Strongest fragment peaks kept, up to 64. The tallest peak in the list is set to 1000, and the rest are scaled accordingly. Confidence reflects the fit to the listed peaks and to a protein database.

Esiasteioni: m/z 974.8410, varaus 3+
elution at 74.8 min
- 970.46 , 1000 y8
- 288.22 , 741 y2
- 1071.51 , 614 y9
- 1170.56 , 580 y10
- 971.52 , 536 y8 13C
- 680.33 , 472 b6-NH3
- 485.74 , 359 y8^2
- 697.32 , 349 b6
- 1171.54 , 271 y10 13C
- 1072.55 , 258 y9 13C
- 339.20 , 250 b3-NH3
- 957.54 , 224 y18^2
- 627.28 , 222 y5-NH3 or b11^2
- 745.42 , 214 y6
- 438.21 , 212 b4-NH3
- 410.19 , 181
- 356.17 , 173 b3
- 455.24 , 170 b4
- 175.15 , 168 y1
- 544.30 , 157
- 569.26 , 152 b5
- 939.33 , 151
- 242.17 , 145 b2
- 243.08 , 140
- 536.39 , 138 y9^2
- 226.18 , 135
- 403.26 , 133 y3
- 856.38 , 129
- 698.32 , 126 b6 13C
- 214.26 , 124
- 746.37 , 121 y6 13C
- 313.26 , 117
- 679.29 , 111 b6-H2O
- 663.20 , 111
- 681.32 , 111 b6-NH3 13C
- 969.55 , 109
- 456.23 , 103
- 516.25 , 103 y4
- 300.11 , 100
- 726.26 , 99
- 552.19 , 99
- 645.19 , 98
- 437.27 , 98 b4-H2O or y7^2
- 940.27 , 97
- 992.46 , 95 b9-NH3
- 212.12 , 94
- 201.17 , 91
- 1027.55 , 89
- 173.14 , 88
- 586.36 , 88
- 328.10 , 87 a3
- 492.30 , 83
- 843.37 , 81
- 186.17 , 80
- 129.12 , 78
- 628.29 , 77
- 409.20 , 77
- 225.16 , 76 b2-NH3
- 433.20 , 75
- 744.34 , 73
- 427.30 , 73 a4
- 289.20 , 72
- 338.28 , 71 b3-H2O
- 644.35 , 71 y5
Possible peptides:
- QLNVNQPNTPFGGGQTVVTPQTQIDLR (prob. 0.99)
PTMs: none
Formula: C126H204N38O42
Calculated monoisotopic mass: 2921.4995 Da
Mass error: +0.6 ppm
Intensity explained: 73%
Backbone bonds with an ion: 15 of 26
Order not shown by the fragments: Q1-L2, P7-T9, P10-V17, P20-Q21

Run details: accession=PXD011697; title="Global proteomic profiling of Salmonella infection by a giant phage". The sample comes from Salmonella phage SPN3US. Proteolytic enzyme: trypsin. Instrument for these spectra: Orbitrap Fusion Lumos. Fragment m/z values are accurate only to about 0.5.